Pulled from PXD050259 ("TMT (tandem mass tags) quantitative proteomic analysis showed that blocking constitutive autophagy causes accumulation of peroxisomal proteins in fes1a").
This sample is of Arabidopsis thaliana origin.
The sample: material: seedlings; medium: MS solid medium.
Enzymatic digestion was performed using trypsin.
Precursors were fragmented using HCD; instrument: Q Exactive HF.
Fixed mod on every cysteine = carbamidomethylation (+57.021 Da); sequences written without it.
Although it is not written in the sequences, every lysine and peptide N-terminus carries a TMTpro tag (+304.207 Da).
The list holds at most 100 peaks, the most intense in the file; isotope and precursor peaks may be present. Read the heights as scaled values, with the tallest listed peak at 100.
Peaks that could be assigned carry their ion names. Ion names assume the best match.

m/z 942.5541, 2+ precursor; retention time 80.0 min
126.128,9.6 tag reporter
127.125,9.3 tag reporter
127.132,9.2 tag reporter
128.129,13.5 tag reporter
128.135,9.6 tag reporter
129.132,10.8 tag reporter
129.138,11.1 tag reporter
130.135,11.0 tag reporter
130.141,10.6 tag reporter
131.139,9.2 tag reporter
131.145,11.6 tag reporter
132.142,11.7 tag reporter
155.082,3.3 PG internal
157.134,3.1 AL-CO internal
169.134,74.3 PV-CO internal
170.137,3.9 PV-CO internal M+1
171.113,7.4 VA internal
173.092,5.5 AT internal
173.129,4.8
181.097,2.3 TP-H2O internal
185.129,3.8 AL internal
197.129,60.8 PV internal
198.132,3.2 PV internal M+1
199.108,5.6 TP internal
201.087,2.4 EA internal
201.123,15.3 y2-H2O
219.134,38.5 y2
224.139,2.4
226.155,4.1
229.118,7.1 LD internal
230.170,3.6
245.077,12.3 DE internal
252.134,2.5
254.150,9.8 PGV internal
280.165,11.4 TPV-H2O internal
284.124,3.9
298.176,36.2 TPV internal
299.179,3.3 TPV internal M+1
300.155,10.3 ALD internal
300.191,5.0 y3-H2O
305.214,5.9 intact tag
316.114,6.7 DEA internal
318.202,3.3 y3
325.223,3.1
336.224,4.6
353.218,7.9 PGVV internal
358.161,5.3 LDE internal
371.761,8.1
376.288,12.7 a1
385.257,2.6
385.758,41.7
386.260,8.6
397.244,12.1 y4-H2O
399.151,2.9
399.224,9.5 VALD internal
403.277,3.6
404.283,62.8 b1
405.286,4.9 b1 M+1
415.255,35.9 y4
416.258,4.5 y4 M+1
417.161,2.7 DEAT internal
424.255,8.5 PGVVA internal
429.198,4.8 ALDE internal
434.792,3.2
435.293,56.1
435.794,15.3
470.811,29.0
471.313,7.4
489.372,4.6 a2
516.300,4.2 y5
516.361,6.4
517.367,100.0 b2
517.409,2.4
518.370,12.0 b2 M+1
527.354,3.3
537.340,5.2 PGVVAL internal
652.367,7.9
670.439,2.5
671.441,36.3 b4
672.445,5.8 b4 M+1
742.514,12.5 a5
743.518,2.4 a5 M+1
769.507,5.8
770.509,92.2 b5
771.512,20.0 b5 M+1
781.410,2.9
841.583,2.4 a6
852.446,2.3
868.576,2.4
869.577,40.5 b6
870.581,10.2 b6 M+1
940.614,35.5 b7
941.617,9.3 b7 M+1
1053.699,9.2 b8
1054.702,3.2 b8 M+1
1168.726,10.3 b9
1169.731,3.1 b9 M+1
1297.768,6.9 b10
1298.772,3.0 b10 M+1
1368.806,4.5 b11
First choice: VLPGVVALDEATPVTV
Confidence: confident
Not ruled out: none close
Chemical formula: C80[13C]7H147N17[15N]2O26
Calculated monoisotopic mass: 1883.0940 Da
Matched intensity: 82%
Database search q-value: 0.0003
Measured neutral mass: 1883.094 Da